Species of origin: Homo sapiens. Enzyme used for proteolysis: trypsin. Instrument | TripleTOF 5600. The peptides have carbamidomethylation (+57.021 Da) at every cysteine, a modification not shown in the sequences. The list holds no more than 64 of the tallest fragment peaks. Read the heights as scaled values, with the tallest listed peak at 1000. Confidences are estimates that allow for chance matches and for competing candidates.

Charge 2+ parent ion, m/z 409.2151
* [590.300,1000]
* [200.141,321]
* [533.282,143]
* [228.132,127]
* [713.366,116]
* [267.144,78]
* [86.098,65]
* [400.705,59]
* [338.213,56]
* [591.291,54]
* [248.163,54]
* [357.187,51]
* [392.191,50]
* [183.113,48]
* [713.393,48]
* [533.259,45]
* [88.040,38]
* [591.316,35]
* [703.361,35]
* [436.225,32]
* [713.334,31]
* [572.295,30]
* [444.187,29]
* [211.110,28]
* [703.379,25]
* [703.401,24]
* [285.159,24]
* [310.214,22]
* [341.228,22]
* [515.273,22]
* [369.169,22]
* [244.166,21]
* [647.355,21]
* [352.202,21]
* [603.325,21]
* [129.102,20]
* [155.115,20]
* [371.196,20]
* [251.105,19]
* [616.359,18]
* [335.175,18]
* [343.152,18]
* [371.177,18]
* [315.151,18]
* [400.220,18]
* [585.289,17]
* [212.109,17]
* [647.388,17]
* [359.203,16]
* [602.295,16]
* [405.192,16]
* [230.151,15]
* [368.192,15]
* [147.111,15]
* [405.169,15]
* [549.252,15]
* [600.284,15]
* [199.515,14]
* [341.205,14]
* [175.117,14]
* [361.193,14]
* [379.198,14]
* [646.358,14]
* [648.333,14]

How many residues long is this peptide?
Residues: 8.

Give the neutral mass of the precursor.
816.416 Da, from (m/z − 1.00728) × 2.

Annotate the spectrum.
86.10 L/I immonium; 129.10 y1-18; 147.11 y1; 200.14 a2; 211.11 b2-17; 228.13 b2; 230.15 y2-18; 248.16 y2; 267.14 y5^2+; 285.16 b3; 352.20 y7^2+; 361.19 y3-18; 379.20 y3; 400.22 parent-18^2+; 400.71 parent-17^2+; 436.23 y4; 515.27 y5-18; 533.28 y5; 572.30 y6-18; 590.30 y6; 703.38 y7

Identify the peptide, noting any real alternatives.
NLGPGMTK (firm, 99%)

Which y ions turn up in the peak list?
y1, y2, y3, y4, y5, y6 and y7.

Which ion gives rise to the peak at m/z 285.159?
The signal at m/z 285.159 is annotated b3: the first 3 residues (NLG), charge 1+.

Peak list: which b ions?
b2 and b3.